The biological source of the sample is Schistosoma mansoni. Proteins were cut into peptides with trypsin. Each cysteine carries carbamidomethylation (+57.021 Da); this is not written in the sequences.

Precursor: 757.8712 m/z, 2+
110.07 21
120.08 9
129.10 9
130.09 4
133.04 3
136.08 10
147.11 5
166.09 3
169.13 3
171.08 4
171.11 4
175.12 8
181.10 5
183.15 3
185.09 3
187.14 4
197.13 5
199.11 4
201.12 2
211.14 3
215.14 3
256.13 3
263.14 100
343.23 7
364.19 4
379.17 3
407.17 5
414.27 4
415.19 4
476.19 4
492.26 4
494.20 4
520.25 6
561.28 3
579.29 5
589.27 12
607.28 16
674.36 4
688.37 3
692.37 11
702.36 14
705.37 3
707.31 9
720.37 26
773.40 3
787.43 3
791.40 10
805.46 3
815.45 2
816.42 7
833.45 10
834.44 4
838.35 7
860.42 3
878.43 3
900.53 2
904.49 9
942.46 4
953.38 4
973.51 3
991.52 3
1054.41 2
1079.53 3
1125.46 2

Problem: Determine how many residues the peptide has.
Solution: Peptide length = 14 residues.

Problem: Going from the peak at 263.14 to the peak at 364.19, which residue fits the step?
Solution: Gap 101.05: threonine (T), residue mass 101.05.

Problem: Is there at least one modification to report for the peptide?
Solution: Nope.

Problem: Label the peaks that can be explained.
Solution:
166.09  y1 +F
263.14  y2 +P
364.19  y3 +T
211.14  b2 +LP
520.25  b5 +DGH
607.28  b6 +S
720.37  b7 +I
833.45  b8 +I
904.49  b9 +A
991.52  b10 +S
589.27  b6-H2O
702.36  b7-H2O
815.45  b8-H2O
973.51  b10-H2O
183.15  a2
579.29  a6
692.37  a7
805.46  a8
171.11  internal TP-CO
181.10  internal TP-H2O
199.11  internal TP
201.12  internal SI
407.17  internal PDGH
494.20  internal PDGHS
110.07  H immonium
120.08  F immonium
133.04  C(cam) immonium

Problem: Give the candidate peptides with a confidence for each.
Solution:
#1 LPDGHSIIASCTPF - 99%

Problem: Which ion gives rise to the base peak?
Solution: Ion: y2. m/z: 263.14. Corresponds to the last 2 residues (PF), charge 1+.

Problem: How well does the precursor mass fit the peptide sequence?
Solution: By calculation the m/z is 757.8690, which means an error of +2.9 ppm.